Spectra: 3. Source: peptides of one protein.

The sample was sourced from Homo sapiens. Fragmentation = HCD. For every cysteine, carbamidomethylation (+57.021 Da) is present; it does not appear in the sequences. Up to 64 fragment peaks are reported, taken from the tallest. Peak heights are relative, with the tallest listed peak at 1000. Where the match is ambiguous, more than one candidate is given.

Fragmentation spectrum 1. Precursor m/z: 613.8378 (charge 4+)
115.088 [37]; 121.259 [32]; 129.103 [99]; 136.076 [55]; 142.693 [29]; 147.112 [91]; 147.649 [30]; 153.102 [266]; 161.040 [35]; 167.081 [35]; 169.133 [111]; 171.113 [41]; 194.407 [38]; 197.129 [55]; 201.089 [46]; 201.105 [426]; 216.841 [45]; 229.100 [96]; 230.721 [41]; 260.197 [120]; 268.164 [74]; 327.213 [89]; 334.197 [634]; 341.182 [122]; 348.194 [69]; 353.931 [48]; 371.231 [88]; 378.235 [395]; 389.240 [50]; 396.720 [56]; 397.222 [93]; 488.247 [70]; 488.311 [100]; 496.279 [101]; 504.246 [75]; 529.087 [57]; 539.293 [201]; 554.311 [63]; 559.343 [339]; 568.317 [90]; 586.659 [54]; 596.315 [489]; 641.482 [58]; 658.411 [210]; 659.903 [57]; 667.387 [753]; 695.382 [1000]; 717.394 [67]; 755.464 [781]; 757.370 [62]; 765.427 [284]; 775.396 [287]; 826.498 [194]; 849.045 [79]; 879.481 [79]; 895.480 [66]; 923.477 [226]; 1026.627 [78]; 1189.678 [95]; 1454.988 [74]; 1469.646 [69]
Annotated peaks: {"147.11": "y1", "260.20": "y2", "389.24": "y3", "488.31": "y4", "559.34": "y5", "658.41": "y6", "755.46": "y7", "378.24": "y7++", "826.50": "y8", "1026.63": "y10", "1189.68": "y11", "765.43": "y14++", "554.31": "y15+++", "879.48": "y16++", "586.66": "y16+++", "171.11": "b2", "327.21": "b3", "539.29": "b5", "596.32": "b6", "695.38": "b7", "348.19": "b7++", "396.72": "b8++", "923.48": "b9", "757.37": "b14++", "129.10": "y1-H2O", "371.23": "y3-H2O", "153.10": "b2-H2O", "775.40": "b8-NH3", "568.32": "a6", "667.39": "a7", "895.48": "a9", "169.13": "internal VP-CO", "197.13": "internal VP", "201.11": "internal PM-CO", "229.10": "internal PM", "268.16": "internal APV", "341.18": "internal PDK", "496.28": "internal PVAVE", "504.25": "internal PDKY", "136.08": "Y immonium"}
Peptide: LGRPDGVPMPDKYSLAPVAVELK
Confidence in the match: secure, 99%

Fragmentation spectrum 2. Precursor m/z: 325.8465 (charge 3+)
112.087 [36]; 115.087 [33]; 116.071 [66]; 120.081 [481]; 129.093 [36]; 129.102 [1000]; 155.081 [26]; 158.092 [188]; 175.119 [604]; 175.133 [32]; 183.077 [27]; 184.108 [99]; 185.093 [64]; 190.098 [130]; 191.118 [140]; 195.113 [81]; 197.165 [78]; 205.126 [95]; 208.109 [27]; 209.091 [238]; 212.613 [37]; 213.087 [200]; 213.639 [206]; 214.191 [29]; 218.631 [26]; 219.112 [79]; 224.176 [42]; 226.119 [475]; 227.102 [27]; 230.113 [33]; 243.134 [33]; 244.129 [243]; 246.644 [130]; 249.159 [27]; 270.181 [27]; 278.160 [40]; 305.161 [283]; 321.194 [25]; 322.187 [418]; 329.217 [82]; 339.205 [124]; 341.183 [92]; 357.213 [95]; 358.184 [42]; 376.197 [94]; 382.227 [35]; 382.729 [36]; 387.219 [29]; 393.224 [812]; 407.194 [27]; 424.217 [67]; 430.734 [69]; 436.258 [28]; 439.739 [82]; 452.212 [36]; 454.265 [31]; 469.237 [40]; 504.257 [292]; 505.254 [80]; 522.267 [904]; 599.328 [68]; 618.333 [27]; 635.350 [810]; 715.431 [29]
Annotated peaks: {"175.12": "y1", "322.19": "y2", "393.22": "y3", "522.27": "y4", "635.35": "y5", "382.23": "y6++", "439.74": "y7++", "213.09": "b2", "341.18": "b3", "454.27": "b4", "158.09": "y1-NH3", "305.16": "y2-NH3", "376.20": "y3-NH3", "504.26": "y4-H2O", "430.73": "y7-H2O++", "436.26": "b4-H2O", "218.63": "b4-H2O++", "185.09": "a2", "191.12": "internal AF-CO", "219.11": "internal AF", "243.13": "internal IE", "244.13": "internal DK", "357.21": "internal DKI", "112.09": "R-NH3 immonium", "120.08": "F immonium"}
Peptide: PDKIEAFR
Confidence in the match: secure, 99%

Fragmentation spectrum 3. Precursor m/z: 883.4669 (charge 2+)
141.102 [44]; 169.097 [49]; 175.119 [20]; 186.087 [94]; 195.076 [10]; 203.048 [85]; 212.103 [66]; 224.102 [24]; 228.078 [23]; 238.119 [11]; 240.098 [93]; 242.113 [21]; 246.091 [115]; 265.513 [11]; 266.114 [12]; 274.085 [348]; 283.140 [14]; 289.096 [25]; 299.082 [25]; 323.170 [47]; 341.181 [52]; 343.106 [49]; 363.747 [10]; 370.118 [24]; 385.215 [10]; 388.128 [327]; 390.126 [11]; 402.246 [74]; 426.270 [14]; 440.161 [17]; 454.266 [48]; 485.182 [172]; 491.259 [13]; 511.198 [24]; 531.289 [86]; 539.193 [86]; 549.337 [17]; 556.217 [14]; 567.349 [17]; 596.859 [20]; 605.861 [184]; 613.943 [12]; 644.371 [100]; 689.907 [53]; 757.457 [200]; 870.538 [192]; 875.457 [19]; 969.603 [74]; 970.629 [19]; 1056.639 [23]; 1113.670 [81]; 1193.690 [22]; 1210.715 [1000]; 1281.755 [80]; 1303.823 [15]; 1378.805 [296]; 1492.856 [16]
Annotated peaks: {"175.12": "y1", "402.25": "y3", "531.29": "y4", "644.37": "y5", "757.46": "y6", "870.54": "y7", "969.60": "y8", "1056.64": "y9", "1113.67": "y10", "1210.72": "y11", "605.86": "y11++", "1281.76": "y12", "1378.81": "y13", "689.91": "y13++", "1492.86": "y14", "203.05": "b1", "274.09": "b2", "388.13": "b3", "485.18": "b4", "556.22": "b5", "1193.69": "y11-NH3", "596.86": "y11-H2O++", "370.12": "b3-H2O", "539.19": "b5-NH3", "246.09": "a2", "141.10": "internal PA-CO", "169.10": "internal PA", "186.09": "internal AN", "212.10": "internal NP", "224.10": "internal PGS-H2O", "242.11": "internal PGS", "283.14": "internal ANP", "323.17": "internal PAPG", "341.18": "internal PGSV", "454.27": "internal PGSVI", "567.35": "internal PGSVIL"}
Peptide: [Acetyl]-CANPAPGSVILLENLR
Confidence in the match: secure, 99%

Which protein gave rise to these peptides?
Phosphoglycerate kinase 2 (PGK2, P07205).

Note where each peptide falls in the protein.
LGRPDGVPMPDKYSLAPVAVELK (64-86), CANPAPGSVILLENLR (108-123), PDKIEAFR (144-151).

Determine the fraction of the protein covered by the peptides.
Residue count: 47 covered of 417 total (11%).